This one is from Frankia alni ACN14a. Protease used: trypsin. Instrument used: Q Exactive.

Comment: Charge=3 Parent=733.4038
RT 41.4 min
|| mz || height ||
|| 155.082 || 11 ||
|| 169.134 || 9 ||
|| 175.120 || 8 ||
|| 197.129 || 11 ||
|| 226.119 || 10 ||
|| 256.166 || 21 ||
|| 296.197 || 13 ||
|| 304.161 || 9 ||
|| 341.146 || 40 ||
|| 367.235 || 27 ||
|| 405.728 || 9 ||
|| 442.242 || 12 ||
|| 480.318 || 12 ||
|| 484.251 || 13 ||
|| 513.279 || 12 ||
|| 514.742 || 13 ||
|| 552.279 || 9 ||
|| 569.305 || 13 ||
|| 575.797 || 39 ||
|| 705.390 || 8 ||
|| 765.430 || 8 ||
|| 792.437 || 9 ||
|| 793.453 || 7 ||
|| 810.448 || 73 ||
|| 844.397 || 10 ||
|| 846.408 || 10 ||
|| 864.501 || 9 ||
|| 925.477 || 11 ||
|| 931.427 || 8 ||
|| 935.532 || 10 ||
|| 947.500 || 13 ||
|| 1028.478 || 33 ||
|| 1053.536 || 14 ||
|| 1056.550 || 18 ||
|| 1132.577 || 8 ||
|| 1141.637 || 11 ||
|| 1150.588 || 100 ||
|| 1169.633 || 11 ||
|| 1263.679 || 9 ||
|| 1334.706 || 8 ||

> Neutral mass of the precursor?
Taking the proton mass 1.00728 off the m/z and then multiplying by 3 gives 2197.190 Da.

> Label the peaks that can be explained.
155.082: int PG
169.134: int PV-CO
197.129: int PV
226.119: int QP
256.166: b3
296.197: int PVV
341.146: int PGAD
367.235: int PVVA
405.728: y8++
442.242: y4
480.318: int PVVAL
513.279: y5
552.279: b6-NH3
569.305: b6
575.797: y12++
765.430: b8
792.437: y8-H2O
810.448: y8
864.501: b9
925.477: y9
935.532: b10
1053.536: y11
1132.577: y12-H2O
1150.588: y12
1263.679: y13
1334.706: y14

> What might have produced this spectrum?
AALANQPVVALPGADPTVAHGTK
Chance of being right: 99%
Other contenders: none found
Apparently also in the isolation window: FRPAEELVGGLPSGGAEGGSGPR/3 at m/z 733.04, with y1 175.120, y10 844.397, y11 931.427, y12 1028.478, b10 1056.550, b11 1169.633